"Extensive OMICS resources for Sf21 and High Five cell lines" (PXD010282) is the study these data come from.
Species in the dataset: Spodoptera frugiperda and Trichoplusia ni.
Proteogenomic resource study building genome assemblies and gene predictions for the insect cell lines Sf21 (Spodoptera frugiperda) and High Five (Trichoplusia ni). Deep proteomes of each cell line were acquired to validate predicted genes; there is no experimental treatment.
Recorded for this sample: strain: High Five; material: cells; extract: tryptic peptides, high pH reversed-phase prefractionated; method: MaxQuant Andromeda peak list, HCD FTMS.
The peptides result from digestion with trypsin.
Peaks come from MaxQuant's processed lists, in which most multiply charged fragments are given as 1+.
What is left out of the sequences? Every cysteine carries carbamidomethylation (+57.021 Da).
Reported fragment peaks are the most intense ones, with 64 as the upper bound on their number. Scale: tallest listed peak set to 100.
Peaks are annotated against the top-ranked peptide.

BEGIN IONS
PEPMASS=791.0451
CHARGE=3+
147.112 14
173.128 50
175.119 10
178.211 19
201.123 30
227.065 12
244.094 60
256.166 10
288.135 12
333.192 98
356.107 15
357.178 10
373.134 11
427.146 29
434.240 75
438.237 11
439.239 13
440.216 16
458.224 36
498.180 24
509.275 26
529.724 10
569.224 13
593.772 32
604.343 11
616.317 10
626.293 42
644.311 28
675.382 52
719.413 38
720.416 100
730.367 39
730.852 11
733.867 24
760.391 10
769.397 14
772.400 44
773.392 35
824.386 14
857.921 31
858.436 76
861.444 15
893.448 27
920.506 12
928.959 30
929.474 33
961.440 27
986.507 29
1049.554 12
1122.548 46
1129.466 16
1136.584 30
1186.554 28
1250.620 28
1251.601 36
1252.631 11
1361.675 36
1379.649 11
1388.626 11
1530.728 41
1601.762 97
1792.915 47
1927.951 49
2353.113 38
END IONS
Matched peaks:
175.119 → y1 +R
824.386 → y6
961.440 → y7 +H
1186.554 → y9 +PQ
593.772 → y9 2+
644.311 → y10 2+ +T
1388.626 → y11 +T
1530.728 → y13 +AA
1601.762 → y14 +A
857.921 → y15 2+ +L
893.448 → y16 2+ +A
928.959 → y17 2+ +A
1927.951 → y18 +A
244.094 → b2 +QD
373.134 → b3 +E
1122.548 → y9-CH4SO
861.444 → y16-CH4SO 2+
1792.915 → y17-CH4SO
227.065 → b2-NH3
356.107 → b3-NH3
427.146 → b4-NH3
498.180 → b5-NH3
569.224 → b6-NH3
256.166 → int. AAL
Candidate peptides:
1) QDEAAAALAAATTPQHHHVM(+15.99)ER [99%]
Theoretical neutral mass: 2370.1135 Da
Error: -0.0 ppm
Intensity explained: 37%
Cleavages seen: 14 of 21
Protein: Moesin/ezrin/radixin homolog 1 (LOC113501302, A0A7E5WBV4)
Species: Trichoplusia ni
Observed mass: 2370.113 Da
Order taken from the database: Q1-D2, P14-Q15, H17-E21